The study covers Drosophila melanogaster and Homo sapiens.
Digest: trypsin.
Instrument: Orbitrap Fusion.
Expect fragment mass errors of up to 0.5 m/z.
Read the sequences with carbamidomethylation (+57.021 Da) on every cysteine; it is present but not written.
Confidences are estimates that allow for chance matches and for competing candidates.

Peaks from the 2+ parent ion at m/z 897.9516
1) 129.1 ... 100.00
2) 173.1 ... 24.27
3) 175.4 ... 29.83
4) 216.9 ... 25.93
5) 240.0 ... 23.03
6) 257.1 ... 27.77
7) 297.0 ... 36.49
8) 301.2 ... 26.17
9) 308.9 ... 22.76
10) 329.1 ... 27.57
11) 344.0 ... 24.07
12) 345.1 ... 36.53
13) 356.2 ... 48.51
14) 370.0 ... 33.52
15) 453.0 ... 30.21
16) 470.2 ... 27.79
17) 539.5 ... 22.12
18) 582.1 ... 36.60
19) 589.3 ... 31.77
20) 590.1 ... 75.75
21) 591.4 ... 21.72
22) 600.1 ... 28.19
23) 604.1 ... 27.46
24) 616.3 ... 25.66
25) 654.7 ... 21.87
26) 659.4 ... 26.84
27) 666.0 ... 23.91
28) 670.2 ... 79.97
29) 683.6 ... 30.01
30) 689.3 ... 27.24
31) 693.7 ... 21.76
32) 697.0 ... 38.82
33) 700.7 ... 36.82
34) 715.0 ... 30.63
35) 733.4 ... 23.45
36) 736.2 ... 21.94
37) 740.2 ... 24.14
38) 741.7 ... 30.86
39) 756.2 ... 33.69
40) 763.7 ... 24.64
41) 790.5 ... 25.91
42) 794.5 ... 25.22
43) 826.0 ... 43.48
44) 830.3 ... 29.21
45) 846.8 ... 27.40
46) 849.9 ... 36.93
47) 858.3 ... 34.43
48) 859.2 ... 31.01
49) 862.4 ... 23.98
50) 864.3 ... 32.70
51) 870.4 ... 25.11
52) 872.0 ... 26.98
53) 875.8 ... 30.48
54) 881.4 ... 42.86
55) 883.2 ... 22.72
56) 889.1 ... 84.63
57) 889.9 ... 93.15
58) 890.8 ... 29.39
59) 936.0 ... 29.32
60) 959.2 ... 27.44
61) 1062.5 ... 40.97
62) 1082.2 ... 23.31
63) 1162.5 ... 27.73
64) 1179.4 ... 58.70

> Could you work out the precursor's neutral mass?
It comes to 1793.889 Da, via (m/z − 1.00728) × 2.

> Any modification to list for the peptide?
No modifications to list.

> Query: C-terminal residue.
R (arginine).

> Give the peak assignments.
y7 at 733.4, y12 at 1162.5, y12(2+) at 582.1, b2 at 257.1, b3 at 356.2, b4 at 470.2, b10 at 1062.5, b2-NH3 at 240.0, b5-NH3 or y6-H2O at 616.3, p-H2O(2+) at 889.1

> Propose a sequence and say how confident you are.
#1 KQVNYTDGGVVAADTTR [confident]

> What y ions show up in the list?
y7 and y12.

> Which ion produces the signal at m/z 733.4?
The ion y7 gives the peak at m/z 733.4; it corresponds to the last 7 residues (VAADTTR), charge 1+.

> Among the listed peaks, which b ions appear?
b2, b3, b4 and b10.